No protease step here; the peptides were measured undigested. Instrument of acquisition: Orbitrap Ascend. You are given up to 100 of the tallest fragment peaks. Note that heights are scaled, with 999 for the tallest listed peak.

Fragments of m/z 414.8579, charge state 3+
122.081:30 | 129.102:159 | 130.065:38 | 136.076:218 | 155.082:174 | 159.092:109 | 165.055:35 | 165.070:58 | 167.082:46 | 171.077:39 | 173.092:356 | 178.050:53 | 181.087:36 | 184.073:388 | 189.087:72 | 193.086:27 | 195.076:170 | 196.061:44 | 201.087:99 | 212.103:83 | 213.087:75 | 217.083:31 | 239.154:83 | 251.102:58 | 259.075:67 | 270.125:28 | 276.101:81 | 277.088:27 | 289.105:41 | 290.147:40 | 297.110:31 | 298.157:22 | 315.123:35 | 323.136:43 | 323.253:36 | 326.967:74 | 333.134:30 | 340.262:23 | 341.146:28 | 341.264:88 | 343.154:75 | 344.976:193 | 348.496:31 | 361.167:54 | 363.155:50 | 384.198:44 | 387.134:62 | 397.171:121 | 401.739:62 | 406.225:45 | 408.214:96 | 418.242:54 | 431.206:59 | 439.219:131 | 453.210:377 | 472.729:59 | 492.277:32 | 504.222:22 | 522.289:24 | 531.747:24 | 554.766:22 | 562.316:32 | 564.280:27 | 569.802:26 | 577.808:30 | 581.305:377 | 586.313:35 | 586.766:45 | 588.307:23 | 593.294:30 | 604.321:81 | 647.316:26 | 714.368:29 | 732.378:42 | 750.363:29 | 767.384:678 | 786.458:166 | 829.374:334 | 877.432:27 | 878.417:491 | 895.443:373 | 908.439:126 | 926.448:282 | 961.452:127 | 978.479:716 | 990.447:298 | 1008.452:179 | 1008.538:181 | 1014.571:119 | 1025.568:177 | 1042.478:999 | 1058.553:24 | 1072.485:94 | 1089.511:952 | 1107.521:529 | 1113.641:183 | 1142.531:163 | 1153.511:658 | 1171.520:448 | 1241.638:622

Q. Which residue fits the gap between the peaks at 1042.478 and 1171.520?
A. Taking the difference yields 129.042, in agreement with glutamate (E), residue mass 129.043.

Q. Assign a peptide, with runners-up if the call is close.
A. AEM(+15.99)QWKRDY
P(correct): 0.99

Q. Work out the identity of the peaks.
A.
m/z 1042.478: y7
m/z 978.479: y7-CH4SO
m/z 767.384: y5
m/z 1153.511: y8-H2O
m/z 1107.521: y8-CH4SO
m/z 878.417: y6-NH3
m/z 1171.520: y8
m/z 453.210: y3
m/z 581.305: y4
m/z 895.443: y6
m/z 173.092: a2
m/z 136.076: Imm-Y
m/z 439.219: y6-H2O++
m/z 159.092: Imm-W
m/z 201.087: b2
m/z 384.198: y5++
m/z 586.313: internal-WKRD
m/z 297.110: y2
m/z 750.363: y5-NH3
m/z 564.280: y4-NH3
m/z 877.432: y6-H2O

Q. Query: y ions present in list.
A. y2, y3, y4, y5, y6, y7 and y8.

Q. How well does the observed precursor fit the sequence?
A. Using the theoretical m/z of 414.8572, one obtains an error of +1.6 ppm.

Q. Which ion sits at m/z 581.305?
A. The peak at m/z 581.305 is y4: the last 4 residues (KRDY), charge 1+.